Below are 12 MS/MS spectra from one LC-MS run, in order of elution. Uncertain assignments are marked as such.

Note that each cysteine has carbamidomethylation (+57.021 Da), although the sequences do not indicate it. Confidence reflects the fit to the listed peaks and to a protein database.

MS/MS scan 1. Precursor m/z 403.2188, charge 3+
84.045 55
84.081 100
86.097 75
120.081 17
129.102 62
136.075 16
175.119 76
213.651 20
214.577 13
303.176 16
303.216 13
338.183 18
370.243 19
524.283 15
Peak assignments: 175.119 = y1 +R; 338.183 = y2 +Y; 524.283 = y4 +SV; 370.243 = b4; 120.081 = b3-H2O^2; 84.045 = imm(Q-NH3); 84.081 = imm(K-NH3); 86.097 = imm(L/I); 136.075 = imm(Y)
Ranking: {"KGAIADQSVYR": "90%"}

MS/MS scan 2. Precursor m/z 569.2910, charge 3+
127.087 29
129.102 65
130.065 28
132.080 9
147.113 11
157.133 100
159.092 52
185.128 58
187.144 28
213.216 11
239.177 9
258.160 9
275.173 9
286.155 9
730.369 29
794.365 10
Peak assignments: 147.113 = y1 +K; 275.173 = y3 +GA; 794.365 = y8; 185.128 = b2 +AL; 129.102 = y1-H2O; 730.369 = y8-CH4SO; 157.133 = a2; 258.160 = int(VW-CO); 286.155 = int(VW); 159.092 = imm(W)
Ranking: {"ALVWAGDAKGDVTM[Oxidation]GAK": "90%"}

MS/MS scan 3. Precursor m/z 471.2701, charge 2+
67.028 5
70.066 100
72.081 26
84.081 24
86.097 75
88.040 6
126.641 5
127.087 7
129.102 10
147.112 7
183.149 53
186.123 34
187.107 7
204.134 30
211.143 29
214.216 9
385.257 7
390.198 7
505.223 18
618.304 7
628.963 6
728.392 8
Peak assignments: 147.112 = y1 +K; 204.134 = y2 +G; 390.198 = y4 +AD; 505.223 = y5 +D; 618.304 = y6 +I; 211.143 = b2 +LP; 129.102 = y1-H2O; 186.123 = y2-H2O; 187.107 = y2-NH3; 183.149 = a2; 70.066 = imm(P); 84.081 = imm(K-NH3); 86.097 = imm(L/I); 88.040 = imm(D)
Ranking: {"LPLIDADGK": "99%"}

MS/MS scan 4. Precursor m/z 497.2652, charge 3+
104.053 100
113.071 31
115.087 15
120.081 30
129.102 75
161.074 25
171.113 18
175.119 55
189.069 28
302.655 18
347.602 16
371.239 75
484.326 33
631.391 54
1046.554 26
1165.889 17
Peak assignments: 175.119 = y1 +R; 371.239 = y3 +PV; 484.326 = y4 +L; 631.391 = y5 +F; 1046.554 = y9; 171.113 = b2 +LG; 161.074 = int(GM-CO); 189.069 = int(GM); 104.053 = imm(M); 120.081 = imm(F)
Ranking: {"LGMAAGDDKFLPVR": "90%"}

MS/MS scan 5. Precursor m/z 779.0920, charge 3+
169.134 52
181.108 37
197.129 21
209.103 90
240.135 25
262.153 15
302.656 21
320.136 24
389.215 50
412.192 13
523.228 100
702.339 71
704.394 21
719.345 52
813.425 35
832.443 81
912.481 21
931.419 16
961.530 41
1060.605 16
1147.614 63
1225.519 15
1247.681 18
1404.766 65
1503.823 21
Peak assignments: 262.153 = y2 +SR; 704.394 = y6; 961.530 = y8 +EK; 1060.605 = y9 +V; 1147.614 = y10 +S; 1404.766 = y13 +GTV; 1503.823 = y14 +V; 209.103 = b2 +HA; 523.228 = b5 +EGQ; 719.345 = b7 +PV; 832.443 = b8 +L; 320.136 = b3-H2O; 181.108 = a2; 169.134 = int(PV-CO); 197.129 = int(PV)
Ranking: {"HAEGQPVLVGTVSVEKSELLSR": "90%"}
Probable co-eluting peptide: TAGKDPATAVVVYMGGDPTDGNAK, charge 3, m/z 779.04; its peaks: 389.215 = y4; 702.339 = y7; 912.481 = b10; 1225.519 = y12

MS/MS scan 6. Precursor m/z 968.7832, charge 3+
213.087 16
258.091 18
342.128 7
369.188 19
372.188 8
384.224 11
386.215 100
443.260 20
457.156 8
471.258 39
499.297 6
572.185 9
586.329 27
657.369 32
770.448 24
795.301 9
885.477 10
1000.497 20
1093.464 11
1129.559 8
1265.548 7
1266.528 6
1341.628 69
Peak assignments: 386.215 = y3 +PNR; 499.297 = y4 +I; 586.329 = y5 +S; 657.369 = y6 +A; 770.448 = y7 +I; 885.477 = y8 +D; 1000.497 = y9 +D; 1129.559 = y10 +E; 1341.628 = y12 +PD; 372.188 = b4; 471.258 = b5 +V; 1265.548 = b12; 369.188 = y3-NH3; 443.260 = a5; 213.087 = int(PD); 258.091 = int(PC); 342.128 = int(PDE); 457.156 = int(PDED); 572.185 = int(PDEDD)
Ranking: {"DKGAVPCTYTGDLGQPDEDDIASIPNR": "90%"}

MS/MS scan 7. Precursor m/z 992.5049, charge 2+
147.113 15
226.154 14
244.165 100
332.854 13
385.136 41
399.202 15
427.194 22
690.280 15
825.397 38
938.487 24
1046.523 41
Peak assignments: 147.113 = y1 +K; 244.165 = y2 +P; 1046.523 = y10; 427.194 = b4; 825.397 = b8; 938.487 = b9 +L; 226.154 = y2-H2O; 385.136 = int(PGDD)
Ranking: {"TSTHVDLALPGDDAYALPK": "90%"}

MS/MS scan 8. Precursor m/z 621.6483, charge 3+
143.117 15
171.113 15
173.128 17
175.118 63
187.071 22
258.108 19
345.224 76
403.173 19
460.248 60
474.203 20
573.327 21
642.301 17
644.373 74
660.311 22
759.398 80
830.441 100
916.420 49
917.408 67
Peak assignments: 175.118 = y1 +R; 345.224 = y3 +AV; 460.248 = y4 +D; 573.327 = y5 +L; 644.373 = y6 +A; 759.398 = y7 +D; 830.441 = y8 +A; 403.173 = b4-NH3; 474.203 = b5-NH3; 660.311 = b7-NH3; 916.420 = b10-H2O; 917.408 = b10-NH3; 143.117 = int(VA-CO); 171.113 = int(VA); 187.071 = int(AD); 258.108 = int(AAD)
Ranking: {"QPGHASVAADVADALDAVR": "90%"}

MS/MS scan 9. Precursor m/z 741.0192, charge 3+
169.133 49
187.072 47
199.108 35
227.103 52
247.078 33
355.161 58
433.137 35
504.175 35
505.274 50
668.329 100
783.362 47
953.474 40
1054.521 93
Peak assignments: 505.274 = y5; 668.329 = y6 +Y; 783.362 = y7 +D; 953.474 = y9 +GL; 1054.521 = y10 +T; 187.072 = b2 +AD; 433.137 = b4 +MD; 504.175 = b5 +A; 199.108 = int(PE-CO); 227.103 = int(PE); 355.161 = int(PEQ)
Ranking: {"ADMDALPVPEQTGLDYASTAR": "90%"}

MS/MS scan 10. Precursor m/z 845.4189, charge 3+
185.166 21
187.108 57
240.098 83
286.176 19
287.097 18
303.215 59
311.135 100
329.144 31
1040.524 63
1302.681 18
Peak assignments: 303.215 = y2 +KR; 1040.524 = y9; 1302.681 = y11 +YV; 329.144 = b3 +EQA; 240.098 = b2-H2O; 311.135 = b3-H2O; 287.097 = int(NGD)
Ranking: {"EQAIINGDIDYYVGTYSITDKR": "55%"}

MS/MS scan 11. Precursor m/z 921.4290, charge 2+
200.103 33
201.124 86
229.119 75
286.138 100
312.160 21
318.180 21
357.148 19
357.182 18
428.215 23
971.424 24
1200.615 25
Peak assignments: 357.148 = y4; 971.424 = y10; 229.119 = b2 +DL; 286.138 = b3 +G; 357.182 = b4 +A; 428.215 = b5 +A; 201.124 = a2; 200.103 = int(GAA)
Ranking: {"DLGAAASTALADAELDHSGG": "90%"}

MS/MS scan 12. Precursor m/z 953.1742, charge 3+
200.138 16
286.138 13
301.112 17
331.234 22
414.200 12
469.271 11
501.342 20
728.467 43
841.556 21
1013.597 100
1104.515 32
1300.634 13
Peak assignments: 331.234 = y3 +ALK; 501.342 = y5 +GI; 728.467 = y8 +GGL; 841.556 = y9 +L; 1013.597 = y11 +GD; 286.138 = b3 +GLD; 1104.515 = b11; 1300.634 = b13-H2O; 301.112 = int(GEN); 414.200 = int(IGEN)
Ranking: {"GLDPENHVNGALTIGENIGDLGGLGIALK": "90%"}

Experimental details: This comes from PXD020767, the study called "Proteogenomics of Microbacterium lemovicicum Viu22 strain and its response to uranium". Organism of origin: Microbacterium sp. LEw-1055. Protein cleavage by trypsin. Recorded on Q Exactive HF.